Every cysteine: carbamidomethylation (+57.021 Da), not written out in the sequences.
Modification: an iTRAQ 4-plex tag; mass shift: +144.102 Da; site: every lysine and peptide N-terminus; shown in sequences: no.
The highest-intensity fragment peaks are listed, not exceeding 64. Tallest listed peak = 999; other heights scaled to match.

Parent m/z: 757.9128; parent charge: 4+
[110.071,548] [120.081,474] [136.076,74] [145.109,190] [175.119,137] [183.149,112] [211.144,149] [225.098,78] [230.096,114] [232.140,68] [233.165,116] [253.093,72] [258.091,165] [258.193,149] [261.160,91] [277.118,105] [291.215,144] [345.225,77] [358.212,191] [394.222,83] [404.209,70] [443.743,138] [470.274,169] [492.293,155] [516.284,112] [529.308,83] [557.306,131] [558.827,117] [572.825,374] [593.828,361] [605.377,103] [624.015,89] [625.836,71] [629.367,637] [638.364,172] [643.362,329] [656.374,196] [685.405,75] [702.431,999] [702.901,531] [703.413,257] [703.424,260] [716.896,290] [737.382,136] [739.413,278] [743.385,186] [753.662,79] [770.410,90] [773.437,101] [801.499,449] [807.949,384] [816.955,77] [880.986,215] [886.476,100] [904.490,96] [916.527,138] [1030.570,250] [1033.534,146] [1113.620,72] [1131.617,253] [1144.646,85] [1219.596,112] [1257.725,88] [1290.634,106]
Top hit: MQLNRPFLIFIQDHTNDVPLFLGR
Confidence: 99%
Calculated monoisotopic mass: 3027.6239 Da
Mass error: -0.6 ppm
Matched intensity: 61%
Bonds covered: 17 of 23
Protein: Alpha-1-antitrypsin 1-6 (Serpina1f, Q9DCQ7)
Protein positions: 382-405
Taxon: Mus musculus
Assignments:
[110.071,548](Imm-H) [120.081,474](Imm-F) [136.076,74](unknown) [145.109,190](cleaved tag) [175.119,137](y(1)) [183.149,112](internal PL-28) [211.144,149](internal PL) [225.098,78](internal DH-28) [230.096,114](unknown) [232.140,68](y(2)) [233.165,116](internal FL-28) [253.093,72](internal DH) [258.091,165](unknown) [258.193,149](unknown) [261.160,91](internal FL) [277.118,105](unknown) [291.215,144](unknown) [345.225,77](y(3)) [358.212,191](internal PFL) [394.222,83](b(5)^2) [404.209,70](b(2)) [443.743,138](unknown) [470.274,169](unknown) [492.293,155](y(4)) [516.284,112](b(7)^2) [529.308,83](unknown) [557.306,131](y(10)-18^2) [558.827,117](unknown) [572.825,374](b(8)^2) [593.828,361](unknown) [605.377,103](y(5)) [624.015,89](unknown) [625.836,71](y(11)-18^2) [629.367,637](b(9)^2) [638.364,172](unknown) [643.362,329](unknown) [656.374,196](unknown) [685.405,75](y(6)-17) [702.431,999](y(6)) [702.901,531](b(10)^2) [703.413,257](unknown) [703.424,260](unknown) [716.896,290](unknown) [737.382,136](unknown) [739.413,278](unknown) [743.385,186](b(17)^3) [753.662,79](precursor-17^4) [770.410,90](b(5)-17) [773.437,101](unknown) [801.499,449](y(7)) [807.949,384](unknown) [816.955,77](unknown) [880.986,215](b(13)^2) [886.476,100](unknown) [904.490,96](unknown) [916.527,138](y(8)) [1030.570,250](y(9)) [1033.534,146](unknown) [1113.620,72](unknown) [1131.617,253](y(10)) [1144.646,85](b(8)) [1219.596,112](unknown) [1257.725,88](b(9)) [1290.634,106](unknown)

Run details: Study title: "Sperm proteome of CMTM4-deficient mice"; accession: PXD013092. The sample was taken from Mus musculus. Sample details: material: sperm; itraq mix: Cmtm4 knockout and wild type. The digestion used trypsin. Measured on Q Exactive.